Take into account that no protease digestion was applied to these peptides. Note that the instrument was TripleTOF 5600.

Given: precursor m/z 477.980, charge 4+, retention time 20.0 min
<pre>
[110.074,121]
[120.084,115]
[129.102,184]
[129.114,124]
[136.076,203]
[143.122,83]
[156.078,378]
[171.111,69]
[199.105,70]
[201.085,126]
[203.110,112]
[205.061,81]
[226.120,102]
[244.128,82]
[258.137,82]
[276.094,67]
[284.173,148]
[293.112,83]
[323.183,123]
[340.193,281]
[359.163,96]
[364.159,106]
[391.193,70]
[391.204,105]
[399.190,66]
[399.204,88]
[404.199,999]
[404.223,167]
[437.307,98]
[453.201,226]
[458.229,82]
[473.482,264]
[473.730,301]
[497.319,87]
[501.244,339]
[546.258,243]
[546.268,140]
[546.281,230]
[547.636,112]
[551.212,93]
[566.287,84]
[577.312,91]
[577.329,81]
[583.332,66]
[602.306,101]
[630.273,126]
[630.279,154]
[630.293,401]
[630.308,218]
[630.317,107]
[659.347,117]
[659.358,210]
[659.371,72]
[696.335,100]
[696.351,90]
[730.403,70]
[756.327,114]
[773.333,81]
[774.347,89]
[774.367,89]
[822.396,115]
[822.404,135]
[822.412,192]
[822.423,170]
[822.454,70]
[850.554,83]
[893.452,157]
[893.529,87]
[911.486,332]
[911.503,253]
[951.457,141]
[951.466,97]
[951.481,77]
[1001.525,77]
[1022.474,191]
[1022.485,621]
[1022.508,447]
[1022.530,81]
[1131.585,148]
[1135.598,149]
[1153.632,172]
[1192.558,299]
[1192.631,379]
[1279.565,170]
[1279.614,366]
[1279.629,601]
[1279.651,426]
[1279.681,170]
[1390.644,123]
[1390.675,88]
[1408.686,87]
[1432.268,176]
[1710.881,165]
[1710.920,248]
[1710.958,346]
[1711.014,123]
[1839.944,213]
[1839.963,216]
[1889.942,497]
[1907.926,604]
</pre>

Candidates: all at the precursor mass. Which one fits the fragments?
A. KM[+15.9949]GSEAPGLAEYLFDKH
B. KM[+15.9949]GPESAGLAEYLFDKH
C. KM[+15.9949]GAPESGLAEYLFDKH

Choice C, KM[+15.9949]GAPESGLAEYLFDKH. Match counts for b and y ions: 11 for A, 11 for B and 16 for C.

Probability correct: 0.99
Identified fragments: imm. H (110.074); imm. Y (136.076); y1 (156.078); int(GAP) (226.120); y2 (284.173); b7++ (359.163); y3 (399.204); b4 (404.199); precursor-H2O++++ (473.482); precursor-NH3++++ (473.730); b5 (501.244); y4 (546.268); b6 (630.293); y5 (659.347); y12-NH3++ (696.335); b8-H2O (756.327); b8 (774.347); y6 (822.412); y7 (951.457); y8 (1022.485); y9 (1135.598); y11 (1279.629); y12-H2O (1390.675); y12 (1408.686)